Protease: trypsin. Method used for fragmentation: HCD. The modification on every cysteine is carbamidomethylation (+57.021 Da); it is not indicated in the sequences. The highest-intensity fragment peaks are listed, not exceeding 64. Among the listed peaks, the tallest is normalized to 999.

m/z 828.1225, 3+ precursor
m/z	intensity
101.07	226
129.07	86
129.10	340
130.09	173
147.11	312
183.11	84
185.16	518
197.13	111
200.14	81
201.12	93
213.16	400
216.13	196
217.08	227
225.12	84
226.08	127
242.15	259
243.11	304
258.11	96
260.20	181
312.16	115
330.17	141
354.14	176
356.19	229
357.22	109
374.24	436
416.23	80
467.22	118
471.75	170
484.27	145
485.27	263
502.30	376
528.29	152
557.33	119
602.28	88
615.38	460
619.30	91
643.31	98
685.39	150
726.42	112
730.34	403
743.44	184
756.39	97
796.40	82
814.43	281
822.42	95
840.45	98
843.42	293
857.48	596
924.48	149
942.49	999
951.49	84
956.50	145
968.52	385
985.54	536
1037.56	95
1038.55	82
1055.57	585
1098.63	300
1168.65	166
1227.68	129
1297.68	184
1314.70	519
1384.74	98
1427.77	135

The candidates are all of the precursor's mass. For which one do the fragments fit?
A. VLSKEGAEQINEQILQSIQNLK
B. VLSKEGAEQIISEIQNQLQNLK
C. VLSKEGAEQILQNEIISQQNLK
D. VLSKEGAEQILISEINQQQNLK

Final answer: B, VLSKEGAEQIISEIQNQLQNLK.

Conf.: almost certain, 99%
Ions assigned:
101.07,immonium Q
129.07,internal GA
129.10,y(1)-H2O
130.09,y(1)-NH3
147.11,y(1)
183.11,internal LS-H2O
185.16,a(2)
201.12,internal LS
213.16,b(2)
216.13,internal SK
217.08,internal SE
242.15,internal QI
243.11,internal QN
258.11,internal EQ
260.20,y(2)
312.16,internal ISE-H2O
330.17,internal ISE
356.19,internal IQN
357.22,y(3)-NH3
374.24,y(3)
471.75,b(9) 2+
484.27,internal EQII
485.27,y(4)-NH3
502.30,y(4)
528.29,b(10) 2+
557.33,b(5)
615.38,y(5)
685.39,b(7)
726.42,y(6)-NH3
743.44,y(6)
814.43,b(8)
840.45,y(7)-NH3
857.48,y(7)
924.48,b(9)-H2O
942.49,b(9)
968.52,y(8)-NH3
985.54,y(8)
1037.56,b(10)-H2O
1038.55,b(10)-NH3
1055.57,b(10)
1098.63,y(9)
1168.65,b(11)
1227.68,y(10)
1297.68,y(11)-NH3
1314.70,y(11)
1384.74,b(13)
1427.77,y(12)